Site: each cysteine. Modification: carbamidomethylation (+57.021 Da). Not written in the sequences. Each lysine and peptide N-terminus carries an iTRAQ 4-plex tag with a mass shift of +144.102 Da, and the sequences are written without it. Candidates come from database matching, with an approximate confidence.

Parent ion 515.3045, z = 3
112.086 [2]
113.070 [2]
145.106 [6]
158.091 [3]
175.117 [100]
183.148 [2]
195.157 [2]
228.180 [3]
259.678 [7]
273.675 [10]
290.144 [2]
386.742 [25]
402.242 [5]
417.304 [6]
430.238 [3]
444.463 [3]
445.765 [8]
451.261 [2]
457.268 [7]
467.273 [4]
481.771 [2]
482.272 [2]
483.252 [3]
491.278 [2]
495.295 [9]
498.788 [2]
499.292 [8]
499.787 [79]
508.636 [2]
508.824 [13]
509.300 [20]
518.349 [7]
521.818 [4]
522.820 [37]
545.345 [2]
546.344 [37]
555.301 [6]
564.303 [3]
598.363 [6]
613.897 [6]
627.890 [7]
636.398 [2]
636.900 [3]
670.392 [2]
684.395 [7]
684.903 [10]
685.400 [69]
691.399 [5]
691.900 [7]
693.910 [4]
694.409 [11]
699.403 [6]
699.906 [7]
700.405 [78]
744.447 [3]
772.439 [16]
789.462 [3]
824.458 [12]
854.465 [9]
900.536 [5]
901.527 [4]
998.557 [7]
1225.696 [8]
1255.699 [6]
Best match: KEPEKPIDR (0.90)
Mods: only the fixed ones
Formula: C60[13C]9H118N17[15N]3O19
Precursor error: -11.5 ppm
Explained intensity: 63%
Protein match: Histone deacetylase complex subunit SAP18 (SAP18, O00422)
Residues: 14-22
Precursor neutral mass: 1542.892 Da
Peak labels: imm(R-NH3) (112.086), y1-NH3 (158.091), y1 (175.117), b2^2 (273.675), y2 (290.144), y5^2 (386.742), int(EK) (402.242), b1 (417.304), y6^2 (451.261), y4-H2O (482.272), y4-NH3 (483.252), y7-NH3^2 (491.278), int(PEK) (499.292), y7^2 (499.787), p-H2O^3 (509.300), a2 (518.349), b5^2 (522.820), b2 (546.344), y8-H2O^2 (555.301), y8^2 (564.303), int(KPID) (598.363), b7^2 (627.890), b8^2 (685.400), a4 (744.447), b4 (772.439), int(PEKPID) (824.458)

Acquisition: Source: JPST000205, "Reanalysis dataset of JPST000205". The analysed material came from Homo sapiens. Recorded for this sample: strain: HCT116; material: cells; health: colorectal cancer; itraq mix: metastatic clone (116, 117) vs non-metastatic parent clone (114, 115). Digestion protease: trypsin. The measurements were made on LTQ Orbitrap Velos.